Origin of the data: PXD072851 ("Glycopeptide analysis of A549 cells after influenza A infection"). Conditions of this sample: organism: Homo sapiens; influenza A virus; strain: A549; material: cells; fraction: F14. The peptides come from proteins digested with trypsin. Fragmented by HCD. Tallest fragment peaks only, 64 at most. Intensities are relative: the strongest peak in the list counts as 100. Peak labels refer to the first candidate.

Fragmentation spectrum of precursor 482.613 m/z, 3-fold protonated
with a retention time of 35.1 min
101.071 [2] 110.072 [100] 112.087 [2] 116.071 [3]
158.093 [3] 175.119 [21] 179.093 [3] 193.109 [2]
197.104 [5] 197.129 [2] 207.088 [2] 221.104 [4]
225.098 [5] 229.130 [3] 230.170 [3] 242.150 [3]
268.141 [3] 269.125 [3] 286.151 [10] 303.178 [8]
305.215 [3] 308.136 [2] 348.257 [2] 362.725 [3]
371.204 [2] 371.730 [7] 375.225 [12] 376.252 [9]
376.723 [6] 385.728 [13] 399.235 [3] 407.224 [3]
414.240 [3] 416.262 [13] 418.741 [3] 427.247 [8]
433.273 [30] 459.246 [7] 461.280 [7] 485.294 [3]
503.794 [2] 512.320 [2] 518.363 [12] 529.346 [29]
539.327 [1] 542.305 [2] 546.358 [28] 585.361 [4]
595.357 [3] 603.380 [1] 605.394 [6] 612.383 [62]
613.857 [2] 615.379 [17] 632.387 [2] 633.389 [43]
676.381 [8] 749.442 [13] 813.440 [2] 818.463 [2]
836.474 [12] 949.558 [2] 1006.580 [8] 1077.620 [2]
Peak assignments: 101.071 is immonium Q | 110.072 is immonium H | 112.087 is immonium R-NH3 | 158.093 is y(1)-NH3 | 175.119 is y(1) | 197.104 is int. SH-CO | 207.088 is int. SH-H2O | 225.098 is int. SH | 242.150 is int. IQ | 286.151 is y(2)-NH3 | 303.178 is y(2) | 305.215 is cleaved tag | 348.257 is a(1) | 375.225 is y(6)-CH4SO 2+ | 376.252 is b(1) | 376.723 is b(5)-H2O 2+ | 385.728 is b(5) 2+ | 399.235 is y(3)-NH3 | 407.224 is y(6) 2+ | 416.262 is y(3) | 433.273 is b(2) | 459.246 is b(6) 2+ | 461.280 is precursor-CH4SO 3+ | 512.320 is y(4)-NH3 | 518.363 is a(3) | 529.346 is y(4) | 546.358 is b(3) | 605.394 is a(4) | 612.383 is y(5)-CH4SO | 615.379 is b(4)-H2O | 633.389 is b(4) | 676.381 is y(5) | 749.442 is y(6)-CH4SO | 813.440 is y(6) | 836.474 is y(7)-CH4SO | 949.558 is y(8)-CH4SO | 1006.580 is y(9)-CH4SO
Proposed peptide: (+304.21)-AGLSHM(+15.99)LIQR [99%]
Modifications: a TMTpro tag on the N-terminus and oxidation on M6 | Formula: C56[13C]7H109N17[15N]2O17S | Calculated mass: 1444.8145 Da | Bond coverage: 9 of 9 | Protein: Alpha-mannosidase 2 (MAN2A1, Q16706) | Organism: Homo sapiens